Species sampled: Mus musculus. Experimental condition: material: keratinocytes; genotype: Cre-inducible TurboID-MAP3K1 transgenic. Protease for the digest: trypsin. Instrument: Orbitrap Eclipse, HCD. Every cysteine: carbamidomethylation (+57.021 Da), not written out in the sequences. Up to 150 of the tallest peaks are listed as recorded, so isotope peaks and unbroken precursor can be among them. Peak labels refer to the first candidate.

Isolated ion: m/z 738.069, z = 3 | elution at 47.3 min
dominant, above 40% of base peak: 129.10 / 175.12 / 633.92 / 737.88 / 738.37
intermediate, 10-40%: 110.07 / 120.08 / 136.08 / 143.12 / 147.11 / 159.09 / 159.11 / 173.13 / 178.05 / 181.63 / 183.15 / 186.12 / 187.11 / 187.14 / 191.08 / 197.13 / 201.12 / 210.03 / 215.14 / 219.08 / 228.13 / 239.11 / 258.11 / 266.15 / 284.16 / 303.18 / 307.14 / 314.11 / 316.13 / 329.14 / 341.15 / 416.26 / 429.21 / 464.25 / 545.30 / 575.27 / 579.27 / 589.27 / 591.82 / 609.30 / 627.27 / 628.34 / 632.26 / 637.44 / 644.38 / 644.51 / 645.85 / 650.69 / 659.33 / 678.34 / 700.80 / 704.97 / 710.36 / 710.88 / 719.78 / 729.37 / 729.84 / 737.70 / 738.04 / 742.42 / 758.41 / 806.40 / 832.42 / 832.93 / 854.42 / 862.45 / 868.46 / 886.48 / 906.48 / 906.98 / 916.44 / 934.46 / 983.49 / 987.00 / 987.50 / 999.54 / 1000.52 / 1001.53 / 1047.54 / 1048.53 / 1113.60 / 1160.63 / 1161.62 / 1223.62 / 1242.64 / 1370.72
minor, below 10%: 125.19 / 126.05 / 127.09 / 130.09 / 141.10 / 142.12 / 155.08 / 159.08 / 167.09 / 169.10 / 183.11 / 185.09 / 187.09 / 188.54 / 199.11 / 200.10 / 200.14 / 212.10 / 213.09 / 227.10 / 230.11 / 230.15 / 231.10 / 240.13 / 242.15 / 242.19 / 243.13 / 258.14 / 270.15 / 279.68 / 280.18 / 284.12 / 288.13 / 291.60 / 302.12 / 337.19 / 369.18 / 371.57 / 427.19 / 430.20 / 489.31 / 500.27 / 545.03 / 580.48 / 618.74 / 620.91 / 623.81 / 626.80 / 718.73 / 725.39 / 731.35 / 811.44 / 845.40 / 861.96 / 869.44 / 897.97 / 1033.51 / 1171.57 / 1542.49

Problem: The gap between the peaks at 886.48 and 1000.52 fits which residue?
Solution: It works out to 114.04, which fits asparagine (N) (residue mass 114.04).

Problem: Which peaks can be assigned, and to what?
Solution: y1 (175.12) | a2 (187.14) | b2-H2O (197.13) | b2 (215.14) | internal SVA-H2O (240.13) | internal SVA (258.14) | b3-H2O (284.16) | y2 (303.18) | internal AQE (329.14) | y3 (416.26) | internal ELKE (500.27) | y4 (545.30) | y5 (644.38) | b7 (729.37) | y12++ (742.42) | y6 (758.41) | y14-H2O++ (861.96) | y14-NH3++ (862.45) | y7-H2O (868.46) | y7-NH3 (869.44) | y7 (886.48) | y15-NH3++ (897.97) | y15++ (906.48) | y15++ iso1 (906.98) | y8-NH3 (983.49) | y17++ (999.54) | y8 (1000.52) | y9 (1113.60) | y10 (1242.64) | y11 (1370.72)

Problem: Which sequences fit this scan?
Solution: LTSVAQELKEINQNVEIQR, 99%

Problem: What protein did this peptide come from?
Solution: Protein bicaudal D homolog 2 (Bicd2, Q921C5), residues 142 to 160.